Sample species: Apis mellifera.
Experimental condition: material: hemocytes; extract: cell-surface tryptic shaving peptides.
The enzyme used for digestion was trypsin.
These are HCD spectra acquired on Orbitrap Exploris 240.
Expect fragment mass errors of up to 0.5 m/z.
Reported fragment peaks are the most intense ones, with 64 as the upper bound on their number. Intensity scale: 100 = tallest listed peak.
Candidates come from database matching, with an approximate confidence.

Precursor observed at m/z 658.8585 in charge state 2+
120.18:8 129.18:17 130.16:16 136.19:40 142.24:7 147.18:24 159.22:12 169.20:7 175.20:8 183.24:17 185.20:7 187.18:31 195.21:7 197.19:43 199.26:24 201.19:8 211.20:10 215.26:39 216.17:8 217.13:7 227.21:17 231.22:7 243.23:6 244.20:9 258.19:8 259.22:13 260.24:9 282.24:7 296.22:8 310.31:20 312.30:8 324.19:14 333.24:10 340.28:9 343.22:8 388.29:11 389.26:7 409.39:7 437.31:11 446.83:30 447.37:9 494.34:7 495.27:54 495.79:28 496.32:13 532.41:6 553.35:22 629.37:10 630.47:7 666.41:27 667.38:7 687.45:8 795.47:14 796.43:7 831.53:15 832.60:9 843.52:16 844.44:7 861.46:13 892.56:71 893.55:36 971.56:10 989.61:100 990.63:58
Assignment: LTIPPELGYGEK - high, 99%
Monoisotopic mass: 1315.7024 Da
Explained intensity: 63%
Bonds covered: 9 of 11
Neutral mass: 1315.702 Da
Peak assignments:
120.18:8 [unknown] 129.18:17 [y(1)-H2O] 130.16:16 [unknown] 136.19:40 [Imm-Y] 142.24:7 [unknown] 147.18:24 [y(1)] 159.22:12 [unknown] 169.20:7 [unknown] 175.20:8 [unknown] 183.24:17 [unknown] 185.20:7 [unknown] 187.18:31 [a(2)] 195.21:7 [unknown] 197.19:43 [b(2)-H2O] 199.26:24 [unknown] 201.19:8 [unknown] 211.20:10 [unknown] 215.26:39 [b(2)] 216.17:8 [unknown] 217.13:7 [unknown] 227.21:17 [unknown] 231.22:7 [unknown] 243.23:6 [unknown] 244.20:9 [unknown] 258.19:8 [y(2)-H2O] 259.22:13 [y(2)-NH3] 260.24:9 [unknown] 282.24:7 [unknown] 296.22:8 [unknown] 310.31:20 [b(3)-H2O] 312.30:8 [unknown] 324.19:14 [unknown] 333.24:10 [y(3)] 340.28:9 [unknown] 343.22:8 [unknown] 388.29:11 [unknown] 389.26:7 [unknown] 409.39:7 [unknown] 437.31:11 [unknown] 446.83:30 [y(8)²⁺] 447.37:9 [unknown] 494.34:7 [a(5)] 495.27:54 [y(9)²⁺] 495.79:28 [unknown] 496.32:13 [y(4)] 532.41:6 [unknown] 553.35:22 [y(5)] 629.37:10 [unknown] 630.47:7 [unknown] 666.41:27 [y(6)] 667.38:7 [y(6) 13C] 687.45:8 [unknown] 795.47:14 [y(7)] 796.43:7 [y(7) 13C] 831.53:15 [unknown] 832.60:9 [unknown] 843.52:16 [unknown] 844.44:7 [unknown] 861.46:13 [unknown] 892.56:71 [y(8)] 893.55:36 [y(8) 13C] 971.56:10 [y(9)-H2O] 989.61:100 [y(9)] 990.63:58 [y(9) 13C]